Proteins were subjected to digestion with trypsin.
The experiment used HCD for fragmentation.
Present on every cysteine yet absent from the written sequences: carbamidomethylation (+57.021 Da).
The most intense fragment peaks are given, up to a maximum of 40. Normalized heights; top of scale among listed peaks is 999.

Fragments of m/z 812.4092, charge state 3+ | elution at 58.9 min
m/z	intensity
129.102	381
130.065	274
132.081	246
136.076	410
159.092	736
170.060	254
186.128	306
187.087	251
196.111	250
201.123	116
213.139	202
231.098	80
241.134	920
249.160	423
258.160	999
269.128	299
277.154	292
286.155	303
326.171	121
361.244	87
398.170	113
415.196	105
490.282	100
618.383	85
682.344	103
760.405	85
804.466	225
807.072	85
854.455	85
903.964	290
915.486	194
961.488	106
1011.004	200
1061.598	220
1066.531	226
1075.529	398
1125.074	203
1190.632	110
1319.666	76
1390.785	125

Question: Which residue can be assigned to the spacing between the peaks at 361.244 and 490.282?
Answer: Taking the difference yields 129.038, in agreement with glutamate (E), residue mass 129.043.

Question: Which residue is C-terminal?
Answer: Lysine, symbol K.

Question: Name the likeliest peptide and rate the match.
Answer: WVEVDTWESLQ[+0.9840]KEWKETLK
Reliability: almost certain, 99%
Other possibilities: nothing close

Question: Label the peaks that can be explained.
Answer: {"129.10": "y_1-H2O", "159.09": "immonium W", "201.12": "int(SL)", "231.10": "int(ET)", "258.16": "a_2", "286.16": "b_2", "361.24": "y_3", "415.20": "b_3", "490.28": "y_4", "618.38": "y_5", "760.41": "y_12^2", "804.47": "y_6", "903.96": "y_14^2", "915.49": "y_7-H2O", "961.49": "y_15^2", "1011.00": "y_16^2", "1061.60": "y_8", "1066.53": "y_17-H2O^2", "1075.53": "y_17^2", "1125.07": "y_18^2", "1190.63": "y_9", "1390.79": "y_11"}